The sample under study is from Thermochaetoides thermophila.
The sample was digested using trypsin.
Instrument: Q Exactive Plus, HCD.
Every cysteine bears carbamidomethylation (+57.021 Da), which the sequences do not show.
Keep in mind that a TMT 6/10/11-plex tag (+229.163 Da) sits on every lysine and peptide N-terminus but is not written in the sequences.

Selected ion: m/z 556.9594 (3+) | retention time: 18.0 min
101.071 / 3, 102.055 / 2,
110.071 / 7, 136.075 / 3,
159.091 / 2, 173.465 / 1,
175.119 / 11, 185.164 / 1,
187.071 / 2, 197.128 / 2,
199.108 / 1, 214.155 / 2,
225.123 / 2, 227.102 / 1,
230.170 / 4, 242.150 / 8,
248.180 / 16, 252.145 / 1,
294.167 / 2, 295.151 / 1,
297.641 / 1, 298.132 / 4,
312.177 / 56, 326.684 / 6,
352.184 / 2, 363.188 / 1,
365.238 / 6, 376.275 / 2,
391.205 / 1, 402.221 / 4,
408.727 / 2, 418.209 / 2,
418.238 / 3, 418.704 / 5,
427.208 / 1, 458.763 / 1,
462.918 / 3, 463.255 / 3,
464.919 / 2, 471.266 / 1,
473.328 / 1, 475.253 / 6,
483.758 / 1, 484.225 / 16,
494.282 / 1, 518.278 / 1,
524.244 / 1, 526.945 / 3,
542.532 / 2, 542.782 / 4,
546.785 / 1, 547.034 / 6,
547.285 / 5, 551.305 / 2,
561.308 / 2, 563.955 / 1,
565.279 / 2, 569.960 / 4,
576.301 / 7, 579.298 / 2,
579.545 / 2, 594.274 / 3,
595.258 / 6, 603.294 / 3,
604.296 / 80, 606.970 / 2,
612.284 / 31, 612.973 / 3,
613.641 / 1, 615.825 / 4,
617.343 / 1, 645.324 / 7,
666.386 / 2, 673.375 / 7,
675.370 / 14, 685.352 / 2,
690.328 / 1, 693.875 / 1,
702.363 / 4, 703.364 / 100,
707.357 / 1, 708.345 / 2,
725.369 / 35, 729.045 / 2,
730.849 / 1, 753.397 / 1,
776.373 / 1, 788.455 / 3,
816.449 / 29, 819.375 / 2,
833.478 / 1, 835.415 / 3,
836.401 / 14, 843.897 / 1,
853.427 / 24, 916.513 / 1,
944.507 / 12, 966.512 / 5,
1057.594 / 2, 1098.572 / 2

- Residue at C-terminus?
  Residue: arginine (R).

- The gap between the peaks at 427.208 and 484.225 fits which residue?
  Difference 57.017, in line with glycine (G) (residue mass 57.021).

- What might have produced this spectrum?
  #1 GMGEVIQLQGDHR | 99%

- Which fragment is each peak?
  703.364 b5; 604.296 b4; 312.177 y2; 725.369 y6; 612.284 y5; 816.449 b6; 853.427 y7; 484.225 y4; 675.370 a5; 836.401 y7-NH3; 944.507 b7; 175.119 y1; 242.150 internal-IQ; 110.071 immonium H; 576.301 a4; 475.253 b3; 595.258 y5-NH3; 966.512 y8; 418.704 y7-NH3++; 298.132 y5-NH3++; 230.170 intact tag; 594.274 y5-H2O; 835.415 y7-H2O; 788.455 a6; 101.071 immonium Q; 708.345 y6-NH3; 214.155 internal-IQ-CO; 102.055 immonium E; 294.167 y2-H2O; 685.352 b5-H2O; 187.071 internal-GE; 418.209 y7-H2O++; 1057.594 b8; 295.151 y2-NH3; 297.641 y5-H2O++; 363.188 y6++; 916.513 a7; 707.357 y6-H2O; 483.758 y8++; 427.208 y3

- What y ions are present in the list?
  y1, y2, y3, y4, y5, y6, y7 and y8.

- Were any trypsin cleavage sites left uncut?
  No missed sites.

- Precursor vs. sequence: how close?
  We calculate m/z 556.9612, so the error is -3.1 ppm.